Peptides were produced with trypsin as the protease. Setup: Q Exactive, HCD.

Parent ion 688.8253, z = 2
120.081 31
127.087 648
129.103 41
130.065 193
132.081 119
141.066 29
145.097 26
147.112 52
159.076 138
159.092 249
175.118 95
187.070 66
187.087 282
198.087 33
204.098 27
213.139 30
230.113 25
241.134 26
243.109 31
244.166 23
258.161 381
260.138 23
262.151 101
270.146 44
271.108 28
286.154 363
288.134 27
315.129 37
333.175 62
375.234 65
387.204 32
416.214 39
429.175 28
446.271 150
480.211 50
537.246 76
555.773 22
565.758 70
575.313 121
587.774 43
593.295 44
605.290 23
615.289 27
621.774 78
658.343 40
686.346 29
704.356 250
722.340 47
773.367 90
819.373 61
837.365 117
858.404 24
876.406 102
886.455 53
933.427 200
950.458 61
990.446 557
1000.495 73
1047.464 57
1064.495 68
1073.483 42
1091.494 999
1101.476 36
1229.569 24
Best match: VWTGGGDEEALSR, probability 0.99
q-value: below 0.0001
Assignments: 141.066 int(TG-H2O), 159.076 int(TG), 159.092 Imm-W, 175.118 y1, 258.161 a2, 260.138 int(WT-CO), 262.151 y2, 286.154 b2, 288.134 int(WT), 375.234 y3, 387.204 b3, 446.271 y4, 537.246 y11-H2O++, 575.313 y5, 686.346 y6-H2O, 704.356 y6, 876.406 y8, 933.427 y9, 990.446 y10, 1073.483 y11-H2O, 1091.494 y11